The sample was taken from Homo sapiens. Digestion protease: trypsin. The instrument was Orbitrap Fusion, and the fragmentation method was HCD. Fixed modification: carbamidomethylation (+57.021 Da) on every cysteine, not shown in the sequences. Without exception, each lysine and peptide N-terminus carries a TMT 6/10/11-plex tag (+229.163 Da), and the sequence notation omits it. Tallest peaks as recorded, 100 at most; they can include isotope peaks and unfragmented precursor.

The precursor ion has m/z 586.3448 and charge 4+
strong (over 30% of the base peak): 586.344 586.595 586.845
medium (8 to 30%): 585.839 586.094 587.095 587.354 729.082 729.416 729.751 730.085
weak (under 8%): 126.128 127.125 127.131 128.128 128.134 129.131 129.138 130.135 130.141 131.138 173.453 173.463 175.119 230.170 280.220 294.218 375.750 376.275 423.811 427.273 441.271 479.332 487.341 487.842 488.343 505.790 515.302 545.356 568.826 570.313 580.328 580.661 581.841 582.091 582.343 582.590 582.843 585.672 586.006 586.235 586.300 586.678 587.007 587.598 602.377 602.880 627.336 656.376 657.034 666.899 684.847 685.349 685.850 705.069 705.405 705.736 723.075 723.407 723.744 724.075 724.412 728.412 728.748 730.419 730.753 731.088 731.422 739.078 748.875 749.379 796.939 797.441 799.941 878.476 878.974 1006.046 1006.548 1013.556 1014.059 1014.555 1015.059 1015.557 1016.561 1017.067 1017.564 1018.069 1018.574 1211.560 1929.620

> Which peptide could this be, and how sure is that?
KYMEENDQLKK
Probability: 99%

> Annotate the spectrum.
mz,ion
126.128,reporter ion
127.125,reporter ion
127.131,reporter ion
128.128,reporter ion
128.134,reporter ion
129.131,reporter ion
129.138,reporter ion
130.135,reporter ion
130.141,reporter ion
131.138,reporter ion
230.170,whole tag
294.218,b1^2+
375.750,b2^2+
376.275,y1
423.811,y3^2+
441.271,b3^2+
479.332,y4-NH3^2+
487.842,y4^2+
488.343,y4^2+ M+1
505.790,b4^2+
545.356,y5^2+
570.313,b5^2+
581.841,precursor-H2O^4+
582.091,precursor-NH3^4+
582.343,precursor-NH3^4+ M+1
582.590,precursor-NH3^4+ M+2
582.843,precursor-NH3^4+ M+3
586.344,precursor^4+
586.595,precursor^4+ M+1
586.845,precursor^4+ M+2
587.095,precursor^4+ M+3
602.377,y6^2+
602.880,y6^2+ M+1
627.336,b6^2+
666.899,y7^2+
684.847,b7^2+
685.349,b7^2+ M+1
685.850,b7^2+ M+2
748.875,b8^2+
749.379,b8^2+ M+1
796.939,y9^2+
797.441,y9^2+ M+1
878.476,y10^2+
878.974,y10^2+ M+1

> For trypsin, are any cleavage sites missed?
Yes, 2: after K1 and K10.